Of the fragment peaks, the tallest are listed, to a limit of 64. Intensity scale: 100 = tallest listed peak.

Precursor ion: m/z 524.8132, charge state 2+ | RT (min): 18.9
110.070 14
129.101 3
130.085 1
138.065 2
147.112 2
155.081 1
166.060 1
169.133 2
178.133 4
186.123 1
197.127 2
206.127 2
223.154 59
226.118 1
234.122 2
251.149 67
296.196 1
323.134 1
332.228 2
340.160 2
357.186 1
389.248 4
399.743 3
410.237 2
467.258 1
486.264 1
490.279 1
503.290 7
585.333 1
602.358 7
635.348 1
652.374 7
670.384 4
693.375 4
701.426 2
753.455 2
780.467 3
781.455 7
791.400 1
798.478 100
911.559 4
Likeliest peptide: HLPVVNGK[+57.0215]K, probability 0.90
Molecular formula: C47H81N15O12
Precursor error: -6.7 ppm
Protein's organism: Flavobacterium johnsoniae
Stretches of unproven order: none
Labelled peaks:
110.070 14 imm(H)
129.101 3 y1-H2O
130.085 1 y1-NH3
138.065 2 n/a
147.112 2 y1
155.081 1 n/a
166.060 1 n/a
169.133 2 int(PV-CO)
178.133 4 n/a
186.123 1 n/a
197.127 2 int(PV)
206.127 2 n/a
223.154 59 a2
226.118 1 n/a
234.122 2 n/a
251.149 67 b2
296.196 1 int(PVV)
323.134 1 n/a
332.228 2 y2
340.160 2 n/a
357.186 1 int(NGK[+57.0215])
389.248 4 y3
399.743 3 y7(2+)
410.237 2 int(PVVN)
467.258 1 int(PVVNG)
486.264 1 y4-NH3
490.279 1 n/a
503.290 7 y4
585.333 1 y5-NH3
602.358 7 y5
635.348 1 n/a
652.374 7 int(PVVNGK[+57.0215])
670.384 4 n/a
693.375 4 n/a
701.426 2 y6
753.455 2 n/a
780.467 3 n/a
781.455 7 y7-NH3
791.400 1 n/a
798.478 100 y7
911.559 4 y8

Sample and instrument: The sample is from Flavobacterium johnsoniae UW101. The sample: strain: UW101; material: soluble fraction; extract: SDS-PAGE gel bands, trypsin digest. Digest: trypsin. Instrument | Orbitrap Fusion Lumos.